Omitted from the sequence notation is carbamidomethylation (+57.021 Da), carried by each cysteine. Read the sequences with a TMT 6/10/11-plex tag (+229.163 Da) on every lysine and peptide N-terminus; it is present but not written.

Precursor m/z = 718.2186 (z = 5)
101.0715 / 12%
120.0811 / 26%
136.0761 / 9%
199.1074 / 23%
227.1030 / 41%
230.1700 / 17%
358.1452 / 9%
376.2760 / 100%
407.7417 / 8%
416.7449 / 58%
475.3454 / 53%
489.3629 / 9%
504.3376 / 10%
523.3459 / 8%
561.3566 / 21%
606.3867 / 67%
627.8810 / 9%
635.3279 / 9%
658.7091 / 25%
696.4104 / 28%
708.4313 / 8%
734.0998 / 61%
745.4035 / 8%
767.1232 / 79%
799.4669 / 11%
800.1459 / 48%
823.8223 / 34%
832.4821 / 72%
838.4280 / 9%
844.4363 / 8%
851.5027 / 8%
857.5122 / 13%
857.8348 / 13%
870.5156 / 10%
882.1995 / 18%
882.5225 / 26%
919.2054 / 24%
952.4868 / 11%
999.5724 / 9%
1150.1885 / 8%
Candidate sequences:
#1 TADLDKEVNKGDILVVATGQPEMVK	secure, 99%
Formula: C147[13C]16H276N34[15N]4O48S
Calculated mass: 3586.0463 Da
Precursor error: +2.9 ppm
Matched intensity: 77%
Bonds covered: 12 of 24
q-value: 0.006
Measured neutral mass: 3586.057 Da
Residues whose order the peaks leave open: T1-D5, K6-D12, G19-Q20, P21-E22
Identified fragments:
- 101.0715: immonium Q
- 199.1074: internal PE-CO
- 227.1030: internal PE
- 230.1700: whole tag
- 358.1452: internal PEM
- 376.2760: y(1)
- 407.7417: y(5)-H2O^2
- 416.7449: y(5)^2
- 475.3454: y(2)
- 606.3867: y(3)
- 658.7091: b(12)^3
- 696.4104: b(13)^3
- 734.0998: b(14)^3
- 745.4035: b(5)
- 767.1232: b(15)^3
- 800.1459: b(16)^3
- 823.8223: b(17)^3
- 832.4821: y(5)
- 857.5122: b(18)^3
- 919.2054: b(20)^3
- 1150.1885: b(15)^2

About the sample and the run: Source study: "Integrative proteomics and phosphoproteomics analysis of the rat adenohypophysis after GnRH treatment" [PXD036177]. Organism(s): Rattus norvegicus. The sample: material: adenohypophysis; multiplexed conditions: negative control and GnRH (gonadorelin) treated. The enzyme used for digestion was trypsin. Instrument: Q Exactive HF (fragmentation by HCD).